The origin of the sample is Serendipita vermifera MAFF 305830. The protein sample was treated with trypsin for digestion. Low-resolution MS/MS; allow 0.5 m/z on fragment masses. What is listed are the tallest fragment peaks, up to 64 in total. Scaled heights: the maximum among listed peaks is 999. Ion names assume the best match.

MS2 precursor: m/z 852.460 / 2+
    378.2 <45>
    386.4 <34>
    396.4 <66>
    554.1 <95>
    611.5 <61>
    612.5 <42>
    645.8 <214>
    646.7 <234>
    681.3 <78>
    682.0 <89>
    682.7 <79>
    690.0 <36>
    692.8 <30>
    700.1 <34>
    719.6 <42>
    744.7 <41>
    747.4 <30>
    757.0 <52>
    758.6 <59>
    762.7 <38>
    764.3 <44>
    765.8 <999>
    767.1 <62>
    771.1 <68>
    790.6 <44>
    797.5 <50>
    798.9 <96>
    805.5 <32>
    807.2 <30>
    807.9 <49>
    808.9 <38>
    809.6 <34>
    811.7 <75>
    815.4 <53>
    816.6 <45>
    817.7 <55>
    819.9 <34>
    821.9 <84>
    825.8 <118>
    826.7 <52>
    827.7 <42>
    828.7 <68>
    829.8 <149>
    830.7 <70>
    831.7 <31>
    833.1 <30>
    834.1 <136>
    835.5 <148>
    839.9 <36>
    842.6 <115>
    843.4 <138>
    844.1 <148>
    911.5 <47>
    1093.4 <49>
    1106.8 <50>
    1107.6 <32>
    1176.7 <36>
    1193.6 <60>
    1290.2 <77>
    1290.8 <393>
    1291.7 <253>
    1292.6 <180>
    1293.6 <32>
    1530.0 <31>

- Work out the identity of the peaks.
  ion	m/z
y_5	611.5
y_6	682.7
y_7	811.7
y_10	1106.8
y_10^2+	554.1
y_12	1290.8
y_12^2+	645.8
y_11-NH3	1176.7
b_5-H2O	396.4
y_15^2+ or b_16^2+	765.8
p-H2O^2+	843.4
y_10 isotope	1107.6
y_12 isotope	1291.7

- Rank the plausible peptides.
  SSPAAPSPVVEAPKPNR
Conf.: 99%

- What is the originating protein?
  Hyaluronan/mRNA-binding protein domain-containing protein (M408DRAFT_297738, A0A0C3APM0), residues 22 to 38.

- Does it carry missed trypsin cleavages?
  It has none.

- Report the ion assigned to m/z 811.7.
  The peak at m/z 811.7 is assigned to y_7, which represents the last 7 residues (EAPKPNR), charge 1+.

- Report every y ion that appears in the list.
  y5, y6, y7, y10 and y12.